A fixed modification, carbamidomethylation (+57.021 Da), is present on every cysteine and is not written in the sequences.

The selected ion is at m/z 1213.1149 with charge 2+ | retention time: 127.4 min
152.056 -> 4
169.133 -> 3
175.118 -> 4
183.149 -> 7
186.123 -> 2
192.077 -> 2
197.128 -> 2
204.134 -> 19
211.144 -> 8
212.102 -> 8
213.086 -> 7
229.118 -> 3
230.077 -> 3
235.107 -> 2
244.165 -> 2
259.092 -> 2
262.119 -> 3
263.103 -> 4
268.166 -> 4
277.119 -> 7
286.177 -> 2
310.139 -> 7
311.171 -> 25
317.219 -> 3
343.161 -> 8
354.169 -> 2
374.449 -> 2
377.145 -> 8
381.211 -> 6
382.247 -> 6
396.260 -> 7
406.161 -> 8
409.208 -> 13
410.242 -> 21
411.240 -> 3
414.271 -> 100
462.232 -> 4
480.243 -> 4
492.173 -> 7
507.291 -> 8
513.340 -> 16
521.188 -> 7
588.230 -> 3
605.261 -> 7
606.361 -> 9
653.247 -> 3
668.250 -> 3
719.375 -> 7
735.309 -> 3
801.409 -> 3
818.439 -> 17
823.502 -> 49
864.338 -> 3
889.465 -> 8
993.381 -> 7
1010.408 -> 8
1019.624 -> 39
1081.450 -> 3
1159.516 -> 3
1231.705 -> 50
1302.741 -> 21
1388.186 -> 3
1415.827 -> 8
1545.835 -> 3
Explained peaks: {"y2 +GK": 204.134, "y3 +L": 317.219, "y4 +P": 414.271, "y5 +V": 513.340, "y8 +PNV": 823.502, "y10 +PV": 1019.624, "y12 +PD": 1231.705, "y13 +A": 1302.741, "y14 +L": 1415.827, "b2 +LD": 229.118, "b3 +N": 343.161, "b5 +FD": 605.261, "b8 +FEE": 1010.408, "y2-H2O": 186.123, "y4-H2O": 396.260, "b5-NH3": 588.230, "b7-NH3": 864.338, "b8-NH3": 993.381, "internal-PV-CO": 169.133, "internal-PL-CO": 183.149, "internal-PV": 197.128, "internal-PL": 211.144, "internal-PN": 212.102, "internal-PD": 213.086, "internal-DN": 230.077, "internal-FD-CO": 235.107, "internal-EE": 259.092, "internal-NF": 262.119, "internal-FD": 263.103, "internal-PLG": 268.166, "internal-FE": 277.119, "internal-PDP": 310.139, "internal-VPN": 311.171, "internal-DNF": 377.145, "internal-FEE": 406.161, "internal-PDPV": 409.208, "internal-VPNV": 410.242, "internal-DNFD": 492.173, "internal-PVPNV": 507.291, "internal-DFEE": 521.188, "internal-PVPNVV": 606.361}
Leading candidate: LDNFDFEELAPDPVPNVVPLGK (prob. 99%)
PTMs: none | Elemental formula: C112H169N25O35 | Theoretical neutral mass: 2424.2213 Da | Cleavages seen: 12 of 21 | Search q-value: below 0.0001 | From protein: DNA recombination protein RmuC homolog (SPO3361, Q5LN51) | Position in protein: 388-409 | Organism: Ruegeria pomeroyi | Measured neutral mass: 2424.215 Da

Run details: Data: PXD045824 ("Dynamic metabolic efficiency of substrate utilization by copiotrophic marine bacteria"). Organisms in this study: Alteromonas macleodii and Ruegeria pomeroyi DSS-3. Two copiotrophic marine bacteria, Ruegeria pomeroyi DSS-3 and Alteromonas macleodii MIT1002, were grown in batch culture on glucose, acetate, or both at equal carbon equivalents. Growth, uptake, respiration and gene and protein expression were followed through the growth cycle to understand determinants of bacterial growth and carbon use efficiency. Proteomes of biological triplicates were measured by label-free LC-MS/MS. Sample conditions: strain: DSS-3; material: cells; medium: glucose + acetate. Digestion protease: trypsin. Instrument: Orbitrap Fusion.